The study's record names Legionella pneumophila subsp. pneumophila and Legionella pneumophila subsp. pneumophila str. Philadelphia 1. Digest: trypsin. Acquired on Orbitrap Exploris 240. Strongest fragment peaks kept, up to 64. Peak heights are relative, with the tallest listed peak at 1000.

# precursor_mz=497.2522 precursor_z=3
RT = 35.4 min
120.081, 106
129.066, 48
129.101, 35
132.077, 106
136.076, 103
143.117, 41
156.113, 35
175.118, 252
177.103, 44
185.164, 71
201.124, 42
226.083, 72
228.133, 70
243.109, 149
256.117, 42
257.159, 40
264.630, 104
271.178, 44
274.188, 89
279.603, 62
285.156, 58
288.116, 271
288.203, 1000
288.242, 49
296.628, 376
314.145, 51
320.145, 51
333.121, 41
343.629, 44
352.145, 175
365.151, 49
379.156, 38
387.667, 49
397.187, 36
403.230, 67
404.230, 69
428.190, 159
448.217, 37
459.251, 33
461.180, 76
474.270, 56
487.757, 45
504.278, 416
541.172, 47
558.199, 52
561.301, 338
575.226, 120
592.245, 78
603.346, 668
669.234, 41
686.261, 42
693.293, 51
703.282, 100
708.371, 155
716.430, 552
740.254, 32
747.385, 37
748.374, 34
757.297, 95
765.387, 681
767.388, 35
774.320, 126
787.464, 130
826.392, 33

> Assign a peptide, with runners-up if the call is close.
NQANM(+15.99)QALVTDLR - 0.99

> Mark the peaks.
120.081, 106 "?"
129.066, 48 "?"
129.101, 35 "?"
132.077, 106 "?"
136.076, 103 "?"
143.117, 41 "?"
156.113, 35 "?"
175.118, 252 "y1"
177.103, 44 "?"
185.164, 71 "?"
201.124, 42 "int(VT)"
226.083, 72 "b2-NH3"
228.133, 70 "?"
243.109, 149 "b2"
256.117, 42 "?"
257.159, 40 "?"
264.630, 104 "?"
271.178, 44 "y2-NH3"
274.188, 89 "?"
279.603, 62 "?"
285.156, 58 "?"
288.116, 271 "?"
288.203, 1000 "y2"
288.242, 49 "?"
296.628, 376 "?"
314.145, 51 "b3"
320.145, 51 "?"
333.121, 41 "int(ANM(+15.99))"
343.629, 44 "?"
352.145, 175 "?"
365.151, 49 "?"
379.156, 38 "?"
387.667, 49 "?"
397.187, 36 "?"
403.230, 67 "y3"
404.230, 69 "?"
428.190, 159 "b4"
448.217, 37 "?"
459.251, 33 "?"
461.180, 76 "int(QANM(+15.99))"
474.270, 56 "?"
487.757, 45 "?"
504.278, 416 "y4"
541.172, 47 "?"
558.199, 52 "b5-NH3"
561.301, 338 "?"
575.226, 120 "b5"
592.245, 78 "?"
603.346, 668 "y5"
669.234, 41 "?"
686.261, 42 "b6-NH3"
693.293, 51 "?"
703.282, 100 "b6"
708.371, 155 "?"
716.430, 552 "y6"
740.254, 32 "?"
747.385, 37 "?"
748.374, 34 "?"
757.297, 95 "b7-NH3"
765.387, 681 "?"
767.388, 35 "?"
774.320, 126 "b7"
787.464, 130 "y7"
826.392, 33 "?"